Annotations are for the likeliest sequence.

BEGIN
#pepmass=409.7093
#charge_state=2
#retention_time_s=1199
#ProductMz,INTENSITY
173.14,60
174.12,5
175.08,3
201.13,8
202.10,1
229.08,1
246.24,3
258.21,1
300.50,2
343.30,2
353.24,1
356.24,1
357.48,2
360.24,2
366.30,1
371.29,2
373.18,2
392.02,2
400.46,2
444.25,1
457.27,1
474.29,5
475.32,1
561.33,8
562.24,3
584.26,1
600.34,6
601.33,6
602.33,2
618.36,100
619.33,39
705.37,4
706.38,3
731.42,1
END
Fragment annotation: {"246.24": "y2 +AR", "474.29": "y4 +NN", "561.33": "y5 +S", "618.36": "y6 +G", "201.13": "b2 +SL", "600.34": "y6-18", "601.33": "y6-17", "173.14": "a2", "475.32": "y4 isotope", "562.24": "y5 isotope", "602.33": "y6-17 isotope", "619.33": "y6 isotope"}
Putative peptide: SLGSNNAR [high, 99%]
PTMs: none
Molecular formula: C31H55N13O13
Monoisotopic mass: 817.4042 Da
Matched intensity: 86%

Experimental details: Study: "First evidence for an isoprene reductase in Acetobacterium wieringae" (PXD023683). The sample: organism: enrichment culture (Acetobacterium wieringae and Comamonas sp.); material: cells; medium: H2/bicarbonate minimal medium; treatment: isoprene; time: 10 days. Proteins were digested with trypsin. MS/MS on Orbitrap Fusion Lumos, fragmentation by HCD. Low-resolution MS/MS; allow 0.5 m/z on fragment masses.